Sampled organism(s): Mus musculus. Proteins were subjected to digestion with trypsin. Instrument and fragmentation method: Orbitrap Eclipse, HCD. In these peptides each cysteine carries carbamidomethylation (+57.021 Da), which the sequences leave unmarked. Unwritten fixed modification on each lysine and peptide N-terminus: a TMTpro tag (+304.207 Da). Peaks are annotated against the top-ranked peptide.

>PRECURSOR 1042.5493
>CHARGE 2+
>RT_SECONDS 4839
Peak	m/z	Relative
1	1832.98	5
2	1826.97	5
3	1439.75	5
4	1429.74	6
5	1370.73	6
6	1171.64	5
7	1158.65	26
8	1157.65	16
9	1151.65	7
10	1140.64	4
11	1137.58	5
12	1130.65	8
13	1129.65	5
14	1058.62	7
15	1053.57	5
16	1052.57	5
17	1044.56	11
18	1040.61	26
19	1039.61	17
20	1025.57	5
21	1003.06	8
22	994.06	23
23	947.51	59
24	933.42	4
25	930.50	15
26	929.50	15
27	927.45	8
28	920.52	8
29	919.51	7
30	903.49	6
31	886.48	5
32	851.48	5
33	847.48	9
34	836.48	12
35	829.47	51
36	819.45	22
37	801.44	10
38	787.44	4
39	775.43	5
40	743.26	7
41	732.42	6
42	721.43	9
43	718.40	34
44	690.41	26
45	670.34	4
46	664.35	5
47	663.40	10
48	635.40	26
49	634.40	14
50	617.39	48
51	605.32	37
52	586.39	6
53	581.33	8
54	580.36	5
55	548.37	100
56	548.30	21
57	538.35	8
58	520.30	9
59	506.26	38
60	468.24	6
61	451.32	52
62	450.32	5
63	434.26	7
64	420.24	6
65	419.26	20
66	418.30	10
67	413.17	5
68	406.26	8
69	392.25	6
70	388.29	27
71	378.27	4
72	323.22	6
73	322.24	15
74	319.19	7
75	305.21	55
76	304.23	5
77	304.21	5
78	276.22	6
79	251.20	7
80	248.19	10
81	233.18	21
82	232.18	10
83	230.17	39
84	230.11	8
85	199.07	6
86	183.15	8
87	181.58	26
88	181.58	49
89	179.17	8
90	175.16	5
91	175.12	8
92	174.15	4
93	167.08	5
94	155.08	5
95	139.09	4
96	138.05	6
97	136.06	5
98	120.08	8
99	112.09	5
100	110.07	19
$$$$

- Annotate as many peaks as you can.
  451.32	y1
548.37	y2
927.45	y5
1137.58	y7
419.26	b1
548.30	b2
605.32	b3
718.40	b4
819.45	b5
947.51	b6
1044.56	b7
1157.65	b8
617.39	y3-H3PO4
732.42	y4-H3PO4
829.47	y5-H3PO4
1039.61	y7-H3PO4
801.44	b5-H2O
929.50	b6-H2O
520.30	a2
690.41	a4
919.51	a6
1129.65	a8
230.11	internal TQ
305.21	cleaved tag
920.52	a6 13C
930.50	b6-H2O 13C

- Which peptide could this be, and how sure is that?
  {"NEGITQPLPDS[Phospho]PK": 0.99}

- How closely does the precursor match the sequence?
  The calculated value is m/z 1042.5497, and the resulting error is -0.4 ppm.

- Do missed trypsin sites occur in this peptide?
  None present.